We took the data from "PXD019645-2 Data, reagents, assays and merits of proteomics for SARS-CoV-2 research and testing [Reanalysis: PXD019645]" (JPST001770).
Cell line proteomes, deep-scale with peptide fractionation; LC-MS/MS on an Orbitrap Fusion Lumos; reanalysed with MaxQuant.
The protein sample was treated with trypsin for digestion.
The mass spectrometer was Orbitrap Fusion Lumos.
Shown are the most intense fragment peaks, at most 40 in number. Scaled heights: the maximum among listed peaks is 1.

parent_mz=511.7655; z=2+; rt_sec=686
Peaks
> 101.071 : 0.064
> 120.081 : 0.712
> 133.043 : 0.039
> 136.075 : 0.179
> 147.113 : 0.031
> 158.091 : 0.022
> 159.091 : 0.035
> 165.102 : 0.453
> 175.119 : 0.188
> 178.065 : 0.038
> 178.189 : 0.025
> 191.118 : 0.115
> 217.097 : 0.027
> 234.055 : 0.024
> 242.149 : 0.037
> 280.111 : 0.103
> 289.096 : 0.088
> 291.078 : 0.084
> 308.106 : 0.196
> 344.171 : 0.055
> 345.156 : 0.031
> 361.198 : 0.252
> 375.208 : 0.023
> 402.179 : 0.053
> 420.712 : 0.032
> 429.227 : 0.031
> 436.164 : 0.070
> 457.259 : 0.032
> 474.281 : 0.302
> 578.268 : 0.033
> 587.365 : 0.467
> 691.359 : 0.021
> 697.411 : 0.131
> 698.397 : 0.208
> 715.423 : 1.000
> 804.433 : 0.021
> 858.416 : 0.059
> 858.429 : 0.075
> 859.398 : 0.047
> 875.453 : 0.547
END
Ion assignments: 175.119 -> y1 +R; 361.198 -> y2 +W; 474.281 -> y3 +L; 587.365 -> y4 +L; 715.423 -> y5 +Q; 875.453 -> y6 +C(+57.02); 308.106 -> b2 +FC(+57.02); 436.164 -> b3 +Q; 158.091 -> y1-NH3; 344.171 -> y2-NH3; 457.259 -> y3-NH3; 698.397 -> y5-NH3; 858.429 -> y6-NH3; 280.111 -> a2; 242.149 -> int(QL); 289.096 -> int(C(+57.02)Q); 402.179 -> int(C(+57.02)QL); 101.071 -> imm Q; 120.081 -> imm F; 133.043 -> imm C(cam); 159.091 -> imm W
Peptide call: FC(+57.02)QLLWR, 90%
Modified residues: carbamidomethylation on C2
Elemental formula: C48H71N13O10S
Bond coverage: 6 of 6
Measured neutral mass: 1021.516 Da